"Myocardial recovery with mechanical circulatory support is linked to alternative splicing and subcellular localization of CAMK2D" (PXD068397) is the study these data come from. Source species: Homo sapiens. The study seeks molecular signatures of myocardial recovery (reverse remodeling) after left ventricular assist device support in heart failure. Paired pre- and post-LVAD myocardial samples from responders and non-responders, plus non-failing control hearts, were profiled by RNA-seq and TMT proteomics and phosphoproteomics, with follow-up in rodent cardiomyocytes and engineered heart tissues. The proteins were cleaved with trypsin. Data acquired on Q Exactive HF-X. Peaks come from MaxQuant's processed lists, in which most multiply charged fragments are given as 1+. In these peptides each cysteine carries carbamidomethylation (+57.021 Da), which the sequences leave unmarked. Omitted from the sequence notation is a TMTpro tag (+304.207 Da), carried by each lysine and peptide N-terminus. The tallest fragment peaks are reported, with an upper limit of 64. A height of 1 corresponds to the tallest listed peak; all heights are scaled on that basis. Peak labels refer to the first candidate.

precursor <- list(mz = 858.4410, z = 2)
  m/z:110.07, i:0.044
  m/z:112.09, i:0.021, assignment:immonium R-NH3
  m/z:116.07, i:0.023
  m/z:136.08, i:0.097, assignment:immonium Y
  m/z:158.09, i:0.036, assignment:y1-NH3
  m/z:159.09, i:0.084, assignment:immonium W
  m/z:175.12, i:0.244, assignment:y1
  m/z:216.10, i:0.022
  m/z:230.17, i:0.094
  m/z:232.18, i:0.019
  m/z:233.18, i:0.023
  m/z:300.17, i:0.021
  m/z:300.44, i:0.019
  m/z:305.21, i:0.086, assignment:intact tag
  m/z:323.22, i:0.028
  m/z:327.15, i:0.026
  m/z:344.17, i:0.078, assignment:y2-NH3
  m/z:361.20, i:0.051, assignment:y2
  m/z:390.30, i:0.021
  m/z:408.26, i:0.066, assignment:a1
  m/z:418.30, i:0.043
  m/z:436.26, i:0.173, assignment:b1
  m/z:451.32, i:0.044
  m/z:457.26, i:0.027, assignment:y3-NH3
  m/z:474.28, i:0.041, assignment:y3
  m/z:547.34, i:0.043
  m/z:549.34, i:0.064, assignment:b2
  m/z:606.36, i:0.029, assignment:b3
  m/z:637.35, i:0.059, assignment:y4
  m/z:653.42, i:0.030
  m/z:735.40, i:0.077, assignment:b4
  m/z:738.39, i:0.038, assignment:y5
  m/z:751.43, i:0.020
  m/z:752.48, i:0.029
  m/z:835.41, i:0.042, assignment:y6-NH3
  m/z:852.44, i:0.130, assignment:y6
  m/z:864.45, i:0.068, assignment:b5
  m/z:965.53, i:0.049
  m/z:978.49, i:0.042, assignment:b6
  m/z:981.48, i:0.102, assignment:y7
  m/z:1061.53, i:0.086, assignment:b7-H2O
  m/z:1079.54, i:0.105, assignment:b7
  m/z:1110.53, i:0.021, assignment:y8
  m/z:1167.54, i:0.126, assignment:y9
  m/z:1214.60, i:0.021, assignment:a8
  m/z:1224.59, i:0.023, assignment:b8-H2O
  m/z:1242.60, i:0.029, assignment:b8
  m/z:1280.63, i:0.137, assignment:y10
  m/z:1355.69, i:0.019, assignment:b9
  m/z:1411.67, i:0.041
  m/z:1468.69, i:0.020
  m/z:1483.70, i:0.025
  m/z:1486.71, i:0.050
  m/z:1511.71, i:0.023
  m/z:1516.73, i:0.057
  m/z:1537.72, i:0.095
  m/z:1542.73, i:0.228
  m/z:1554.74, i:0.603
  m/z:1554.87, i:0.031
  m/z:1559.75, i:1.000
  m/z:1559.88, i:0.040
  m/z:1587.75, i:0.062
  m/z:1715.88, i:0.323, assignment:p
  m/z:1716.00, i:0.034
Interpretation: MLGEENTYLWR
How sure: 0.99
Chemical formula: C71[13C]7H119N17[15N]2O22S
Matched intensity: 47%
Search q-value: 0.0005
Protein's organism: Homo sapiens
Specificity: one end was not made by the enzyme